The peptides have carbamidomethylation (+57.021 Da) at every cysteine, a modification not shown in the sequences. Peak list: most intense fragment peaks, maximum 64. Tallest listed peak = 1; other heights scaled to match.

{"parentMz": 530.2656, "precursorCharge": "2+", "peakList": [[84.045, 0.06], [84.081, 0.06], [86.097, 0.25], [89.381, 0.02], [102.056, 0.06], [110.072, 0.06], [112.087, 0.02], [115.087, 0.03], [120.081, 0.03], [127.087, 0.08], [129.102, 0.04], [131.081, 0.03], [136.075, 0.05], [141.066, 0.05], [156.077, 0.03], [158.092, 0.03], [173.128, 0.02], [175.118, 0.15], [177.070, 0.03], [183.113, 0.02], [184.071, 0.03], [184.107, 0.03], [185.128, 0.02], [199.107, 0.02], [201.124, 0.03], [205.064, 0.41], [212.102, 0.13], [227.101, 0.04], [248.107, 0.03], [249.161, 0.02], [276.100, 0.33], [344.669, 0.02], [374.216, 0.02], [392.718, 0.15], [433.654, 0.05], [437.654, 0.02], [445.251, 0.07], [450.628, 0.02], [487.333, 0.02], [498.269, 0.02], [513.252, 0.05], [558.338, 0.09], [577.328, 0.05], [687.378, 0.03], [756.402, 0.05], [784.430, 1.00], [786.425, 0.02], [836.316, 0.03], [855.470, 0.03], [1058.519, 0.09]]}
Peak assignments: y1 +R 175.118; y3 +AQ 374.216; y4 +A 445.251; y5 +I 558.338; y6 +E 687.378; y7 +P 784.430; y7^2 392.718; y8 +A 855.470; b2 +M[Oxidation]G 205.064; b3 +A 276.100; y1-17 158.092; b2-64 141.066; b3-64 212.102; a2 177.070; a3 248.107; prec-64^2 498.269; int. IA 185.128; int. PE-28 199.107; int. PE 227.101; imm(E-18) 84.045; imm(L/I) 86.097; imm(E) 102.056; imm(R-17) 112.087
Putative peptide: M[Oxidation]GAPEIAAQR, probability 0.99
Modifications: oxidation on M1
Molecular formula: C43H74N14O15S
Calculated monoisotopic mass: 1058.5179 Da
Precursor error: -1.2 ppm
Explained intensity: 76%
Protein: Methyl-accepting chemotaxis protein McpN (mcpN, Q9I055)
Protein positions: 110-119
Measured neutral mass: 1058.517 Da
Residues whose order the peaks leave open: M1-G2, A8-Q9

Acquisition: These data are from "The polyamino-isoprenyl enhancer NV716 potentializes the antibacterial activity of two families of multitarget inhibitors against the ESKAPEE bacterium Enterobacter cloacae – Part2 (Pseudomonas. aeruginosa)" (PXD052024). In terms of species, the sample is from Pseudomonas aeruginosa BWHPSA046. Recorded for this sample: strain: PAO1; material: total cell lysate; extract: streptavidin enrichment of desthiobiotin-clicked proteins. The protein sample was treated with trypsin for digestion. Mass spectrometer: Q Exactive Plus. Fragment m/z values are singly charged equivalents where a charge could be assigned, and as recorded otherwise.